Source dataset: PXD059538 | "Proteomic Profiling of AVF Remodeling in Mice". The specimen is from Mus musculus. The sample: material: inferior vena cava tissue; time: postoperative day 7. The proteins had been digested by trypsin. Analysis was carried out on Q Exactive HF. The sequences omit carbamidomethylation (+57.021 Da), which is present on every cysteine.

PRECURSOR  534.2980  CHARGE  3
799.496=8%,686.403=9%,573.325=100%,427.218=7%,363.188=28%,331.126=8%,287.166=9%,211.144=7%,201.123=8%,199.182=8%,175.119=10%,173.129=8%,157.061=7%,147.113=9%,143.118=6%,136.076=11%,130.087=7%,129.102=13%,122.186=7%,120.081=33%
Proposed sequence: SDQLTGLSLLPLSEK (highly likely)
PTMs: none
Elemental formula: C70H121N17O25
Calculated mass: 1599.8720 Da
Share of listed intensity explained: 73%
Cleavages seen: 6 of 14
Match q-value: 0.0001
Protein match: Plectin (Plec, Q9QXS1)
Precursor neutral mass: 1599.872 Da
Peak assignments: y1-H2O 129.102 | y1-NH3 130.087 | y1 147.113 | internal LS-CO 173.129 | internal LS 201.123 | internal LP 211.144 | y5^2 287.166 | b3 331.126 | y3 363.188 | internal PLSE 427.218 | y5 573.325 | y6 686.403 | y7 799.496